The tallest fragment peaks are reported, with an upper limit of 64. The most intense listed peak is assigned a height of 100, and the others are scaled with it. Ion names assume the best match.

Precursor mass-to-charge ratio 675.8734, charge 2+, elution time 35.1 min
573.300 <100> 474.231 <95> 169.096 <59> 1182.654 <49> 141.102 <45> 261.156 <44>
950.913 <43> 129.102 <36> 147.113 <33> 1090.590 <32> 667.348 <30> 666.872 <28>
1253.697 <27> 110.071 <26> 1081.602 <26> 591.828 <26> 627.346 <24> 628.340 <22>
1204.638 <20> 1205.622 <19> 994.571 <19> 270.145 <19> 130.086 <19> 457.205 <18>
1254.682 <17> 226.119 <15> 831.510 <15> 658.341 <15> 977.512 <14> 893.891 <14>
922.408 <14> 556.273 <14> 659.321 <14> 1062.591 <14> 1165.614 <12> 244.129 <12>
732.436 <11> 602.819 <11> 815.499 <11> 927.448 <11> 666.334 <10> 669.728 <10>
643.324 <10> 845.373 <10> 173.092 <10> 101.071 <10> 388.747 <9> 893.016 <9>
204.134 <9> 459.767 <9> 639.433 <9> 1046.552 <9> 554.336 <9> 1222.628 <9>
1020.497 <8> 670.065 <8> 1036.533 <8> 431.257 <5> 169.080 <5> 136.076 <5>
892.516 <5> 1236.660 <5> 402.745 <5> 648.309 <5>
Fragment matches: b2 at 169.096, y10 at 1182.654, a2 at 141.102, y2 at 261.156, y1-18 at 129.102, y1 at 147.113, b10 at 1090.590, prec-18^2 at 666.872, y11 at 1253.697, y9 at 1081.602, y10^2 at 591.828, y11^2 at 627.346, b11 at 1204.638, y8 at 994.571, b3 at 270.145, y1-17 at 130.086, y7 at 831.510, b9 at 977.512, a10 at 1062.591, y10-17 at 1165.614, y2-17 at 244.129, y6 at 732.436, b11^2 at 602.819, AT internal at 173.092, imm. Y at 136.076, y11-17 at 1236.660
Call: PATSYVRTTINK
Match confidence: very high
Chemical formula: C59H99N17O19; Precursor mass error: +1.4 ppm; Species: Mus musculus; Observed mass: 1349.732 Da

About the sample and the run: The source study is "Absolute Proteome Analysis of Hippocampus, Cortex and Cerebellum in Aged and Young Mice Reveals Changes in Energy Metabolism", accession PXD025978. Organism of origin: Mus musculus. Sample conditions: strain: C57BL/10J; extract: SDS lysate, MED FASP LysC and trypsin digest. The protein sample was treated with trypsin for digestion. These are HCD spectra acquired on Q Exactive HF.